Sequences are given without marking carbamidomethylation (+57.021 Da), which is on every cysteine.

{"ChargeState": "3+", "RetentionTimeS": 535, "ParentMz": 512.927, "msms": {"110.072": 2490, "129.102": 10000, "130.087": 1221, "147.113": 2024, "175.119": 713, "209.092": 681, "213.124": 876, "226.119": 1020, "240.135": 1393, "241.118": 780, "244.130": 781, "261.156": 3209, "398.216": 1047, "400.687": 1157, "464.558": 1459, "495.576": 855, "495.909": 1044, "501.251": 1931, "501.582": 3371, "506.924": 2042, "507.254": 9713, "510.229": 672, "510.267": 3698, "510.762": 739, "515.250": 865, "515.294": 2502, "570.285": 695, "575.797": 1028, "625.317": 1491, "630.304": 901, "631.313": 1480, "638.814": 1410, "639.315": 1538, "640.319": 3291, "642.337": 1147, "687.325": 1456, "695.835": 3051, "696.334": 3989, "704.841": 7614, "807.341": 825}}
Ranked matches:
#1 KEEGGRHTPFHNK (99%)
Mods: none
Calculated mass: 1535.7593 Da
Intensity explained: 77%
Bond coverage: 7 of 12
Measured neutral mass: 1535.759 Da
Peak assignments: 129.102 = y1-H2O+, 507.254 = p-NH3+++, 704.841 = y12++, 696.334 = y12-NH3++, 510.267 = y8-NH3++, 640.319 = y11++, 261.156 = y2+, 695.835 = b12++, 110.072 = immonium H, 506.924 = p-H2O+++, 147.113 = y1+, 639.315 = b11++ isotope, 631.313 = y11-H2O++, 687.325 = b12-NH3++, 638.814 = b11++, 240.135 = b2-H2O+, 130.087 = y1-NH3+, 642.337 = y5+, 398.216 = y3+, 575.797 = y10++, 630.304 = b11-NH3++, 244.130 = y2-NH3+, 241.118 = b2-NH3+, 570.285 = b10++

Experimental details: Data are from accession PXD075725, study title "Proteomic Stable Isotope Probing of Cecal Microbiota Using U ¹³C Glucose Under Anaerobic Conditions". Sample details: organism: mouse cecal microbiota; treatment: 100% U-13C glucose labelling; medium: deoxygenated M9 medium with 0.3 g/L sodium thioglycolate; setting: anaerobic incubation. Proteins were cut into peptides with trypsin. Run on Orbitrap Fusion Lumos, fragmented with HCD.